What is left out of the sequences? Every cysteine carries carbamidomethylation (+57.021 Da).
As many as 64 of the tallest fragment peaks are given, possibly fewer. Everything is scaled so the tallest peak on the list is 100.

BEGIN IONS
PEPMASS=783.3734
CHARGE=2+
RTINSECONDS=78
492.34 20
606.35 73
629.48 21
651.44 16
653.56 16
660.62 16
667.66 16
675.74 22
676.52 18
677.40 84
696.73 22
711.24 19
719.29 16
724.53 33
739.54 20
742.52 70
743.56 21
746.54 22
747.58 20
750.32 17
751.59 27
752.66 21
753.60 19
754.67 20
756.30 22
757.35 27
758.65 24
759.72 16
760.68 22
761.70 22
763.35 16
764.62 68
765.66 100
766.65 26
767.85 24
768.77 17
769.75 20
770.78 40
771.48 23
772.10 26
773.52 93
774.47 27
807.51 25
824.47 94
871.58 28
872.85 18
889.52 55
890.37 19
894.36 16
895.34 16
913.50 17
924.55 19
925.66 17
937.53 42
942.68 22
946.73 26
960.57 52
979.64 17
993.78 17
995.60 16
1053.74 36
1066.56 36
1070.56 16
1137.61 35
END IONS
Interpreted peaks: y4 492.34 | y5 606.35 | y6 677.40 | y7 824.47 | y8 937.53 | y9 1066.56 | y10 1137.61 | b6 629.48 | b7 742.52 | b8 889.52 | b9 960.57 | b8-H2O 871.58 | b9-H2O 942.68 | b7 M+1 743.56 | b8 M+1 890.37
Potential peptides:
  DVTIAELFANDSDR | 0.99
Modifications: none | Molecular formula: C66H104N18O26 | Mass error: -3.0 ppm | Bond coverage: 7 of 13 | Residues whose order the peaks leave open: D1-I4, D11-R14

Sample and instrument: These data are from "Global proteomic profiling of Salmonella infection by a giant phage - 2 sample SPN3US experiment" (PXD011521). Peptides were produced with trypsin as the protease. Instrument used: LTQ Orbitrap Velos. Fragments were measured at unit resolution, so match them within 0.5 m/z.